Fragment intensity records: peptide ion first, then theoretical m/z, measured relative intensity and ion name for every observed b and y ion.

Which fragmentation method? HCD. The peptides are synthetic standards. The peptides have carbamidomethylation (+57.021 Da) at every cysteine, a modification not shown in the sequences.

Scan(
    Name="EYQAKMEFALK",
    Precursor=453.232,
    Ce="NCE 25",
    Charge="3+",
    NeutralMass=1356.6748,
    mz_values=np.array([147.113, 239.655, 260.197, 293.113, 331.234, 369.696, 433.744, 469.262, 478.302, 533.292, 607.345, 614.823, 738.385, 866.480, 937.518]),
    intensity_values=np.array([380, 16, 143, 32, 174, 48, 444, 999, 428, 285, 270, 127, 380, 32, 32]),
    ion=["y1", "y4 2+", "y2", "b2", "y3", "y6 2+", "y7 2+", "y8 2+", "y4", "y9 2+", "y5", "y10 2+", "y6", "y7", "y8"]
)

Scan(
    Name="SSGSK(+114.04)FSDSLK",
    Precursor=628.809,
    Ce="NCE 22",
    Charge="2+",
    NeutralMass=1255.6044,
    mz_values=np.array([147.113, 175.071, 232.093, 260.197, 319.125, 347.229, 462.256, 469.751, 513.267, 541.777, 549.288, 561.263, 585.293, 696.356, 708.331, 795.363, 910.390, 938.494, 997.422, 1025.526, 1082.548, 1110.506]),
    intensity_values=np.array([110, 70, 10, 30, 50, 140, 70, 60, 160, 999, 220, 150, 260, 370, 130, 40, 110, 110, 30, 50, 110, 100]),
    ion=["y1", "b2", "b3", "y2", "b4", "y3", "y4", "y7 2+", "y8 2+", "y9 2+", "y5", "b5", "y10 2+", "y6", "b6", "b7", "b8", "y7", "b9", "y8", "y9", "b10"]
)

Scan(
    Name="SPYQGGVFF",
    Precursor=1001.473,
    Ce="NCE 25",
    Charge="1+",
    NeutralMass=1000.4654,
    mz_values=np.array([185.092, 313.155, 348.155, 476.214, 526.266, 533.235, 590.257, 654.325, 689.325, 817.388, 836.394, 914.441]),
    intensity_values=np.array([50, 60, 80, 430, 30, 140, 230, 160, 999, 70, 410, 50]),
    ion=["b2", "y2", "b3", "b4", "y5", "b5", "b6", "y6", "b7", "y7", "b8", "y8"]
)

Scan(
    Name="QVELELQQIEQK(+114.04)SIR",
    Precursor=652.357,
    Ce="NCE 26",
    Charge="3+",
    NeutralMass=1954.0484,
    mz_values=np.array([175.119, 228.134, 288.203, 309.190, 357.177, 373.219, 375.235, 437.741, 470.261, 494.283, 558.312, 599.304, 617.373, 622.341, 678.883, 712.388, 743.405, 745.432, 790.918, 799.947, 840.446, 864.468, 874.474, 914.002, 968.505, 987.558, 1081.589, 1115.617, 1243.675, 1356.759]),
    intensity_values=np.array([210, 250, 100, 40, 110, 90, 390, 210, 40, 220, 240, 170, 300, 420, 999, 120, 819, 420, 20, 529, 80, 609, 969, 70, 80, 420, 20, 320, 70, 20]),
    ion=["y1", "b2", "y2", "y4 2+", "b3", "y5 2+", "y3", "y6 2+", "b4", "y7 2+", "y8 2+", "b5", "y4", "y9 2+", "y10 2+", "b6", "y11 2+", "y5", "b12 2+", "y12 2+", "b7", "y13 2+", "y6", "y14 2+", "b8", "y7", "b9", "y8", "y9", "y10"]
)

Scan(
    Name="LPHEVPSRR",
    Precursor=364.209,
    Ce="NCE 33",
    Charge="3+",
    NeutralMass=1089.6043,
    mz_values=np.array([175.119, 211.144, 258.156, 307.690, 372.212, 418.252, 440.741, 489.267, 515.305, 614.373, 743.416]),
    intensity_values=np.array([430, 50, 270, 290, 519, 20, 999, 210, 270, 110, 90]),
    ion=["y1", "b2", "y4 2+", "y5 2+", "y6 2+", "y3", "y7 2+", "y8 2+", "y4", "y5", "y6"]
)

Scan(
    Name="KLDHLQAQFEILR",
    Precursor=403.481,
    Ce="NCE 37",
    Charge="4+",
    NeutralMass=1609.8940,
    mz_values=np.array([175.119, 288.203, 304.182, 357.213, 368.211, 401.287, 403.232, 403.730, 467.759, 494.272, 530.330, 607.356, 677.398, 735.415, 806.452, 934.510]),
    intensity_values=np.array([989, 999, 30, 20, 210, 699, 559, 160, 20, 200, 210, 170, 30, 80, 110, 30]),
    ion=["y1", "y2", "b5 2+", "b3", "b6 2+", "y3", "y6 2+", "b7 2+", "b8 2+", "b4", "y4", "b5", "y5", "b6", "b7", "b8"]
)

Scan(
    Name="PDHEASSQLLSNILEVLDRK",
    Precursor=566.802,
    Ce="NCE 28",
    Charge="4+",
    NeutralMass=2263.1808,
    mz_values=np.array([147.113, 152.111, 240.098, 275.616, 303.214, 315.700, 319.132, 350.146, 362.648, 380.222, 418.241, 426.678, 433.926, 436.764, 471.621, 479.188, 483.220, 493.306, 531.325, 539.762, 543.317, 550.226, 550.327, 593.843, 630.393, 637.258, 640.299, 650.385, 696.841, 706.927, 724.290, 759.436, 770.956, 814.473, 852.348, 857.989, 872.520, 965.432, 985.604, 1099.647, 1186.679]),
    intensity_values=np.array([20, 20, 20, 90, 100, 20, 70, 30, 60, 20, 40, 290, 60, 40, 20, 60, 120, 30, 90, 30, 10, 100, 120, 709, 110, 120, 40, 999, 40, 629, 100, 190, 90, 40, 310, 20, 170, 110, 20, 10, 30]),
    ion=["y1", "y2 2+", "b4 2+", "b5 2+", "y2", "y5 2+", "b6 2+", "b3", "b7 2+", "y6 2+", "y3", "b8 2+", "y11 3+", "y7 2+", "y12 3+", "b4", "b9 2+", "y8 2+", "y4", "b10 2+", "y14 3+", "b5", "y9 2+", "y10 2+", "y5", "b6", "b12 2+", "y11 2+", "b13 2+", "y12 2+", "b7", "y6", "y13 2+", "y14 2+", "b8", "y15 2+", "y7", "b9", "y8", "y9", "y10"]
)